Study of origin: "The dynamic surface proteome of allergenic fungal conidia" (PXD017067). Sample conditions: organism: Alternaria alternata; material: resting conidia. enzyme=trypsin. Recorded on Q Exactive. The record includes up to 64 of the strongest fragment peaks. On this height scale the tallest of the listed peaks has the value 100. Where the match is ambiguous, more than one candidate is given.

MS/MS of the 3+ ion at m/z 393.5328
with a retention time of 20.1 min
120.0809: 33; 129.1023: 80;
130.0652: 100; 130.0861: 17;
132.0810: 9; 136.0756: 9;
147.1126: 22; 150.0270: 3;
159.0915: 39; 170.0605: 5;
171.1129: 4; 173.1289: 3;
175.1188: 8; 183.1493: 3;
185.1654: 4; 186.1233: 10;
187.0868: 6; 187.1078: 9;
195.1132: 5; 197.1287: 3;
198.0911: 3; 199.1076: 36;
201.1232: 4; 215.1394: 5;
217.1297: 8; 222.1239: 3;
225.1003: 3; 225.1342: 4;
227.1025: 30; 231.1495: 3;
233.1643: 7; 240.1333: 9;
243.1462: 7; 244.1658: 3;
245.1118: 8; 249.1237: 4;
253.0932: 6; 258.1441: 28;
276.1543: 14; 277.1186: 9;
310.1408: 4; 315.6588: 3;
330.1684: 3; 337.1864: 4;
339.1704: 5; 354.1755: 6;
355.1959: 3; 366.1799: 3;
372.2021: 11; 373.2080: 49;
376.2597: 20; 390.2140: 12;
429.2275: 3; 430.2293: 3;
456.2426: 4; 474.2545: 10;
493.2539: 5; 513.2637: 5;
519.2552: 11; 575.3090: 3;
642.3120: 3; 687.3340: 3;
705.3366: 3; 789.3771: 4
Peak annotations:
147.1126	y(1)
276.1543	y(2)
373.2080	y(3)
187.1078	y(3)(2+)
474.2545	y(4)
789.3771	y(6)
243.1462	b(3)
390.2140	b(4)
519.2552	b(5)
705.3366	b(6)
129.1023	y(1)-H2O
130.0861	y(1)-NH3
258.1441	y(2)-H2O
355.1959	y(3)-H2O
456.2426	y(4)-H2O
225.1342	b(3)-H2O
372.2021	b(4)-H2O
120.0809	imm(F)
159.0915	imm(W)
Peptide call: GGKFEWTPEK
Confidence: firm, 99%
Modified residues: none
Explained intensity: 48%
Cleavages seen: 7 of 9
Neutral mass: 1177.577 Da
Stretches of unproven order: G1-K3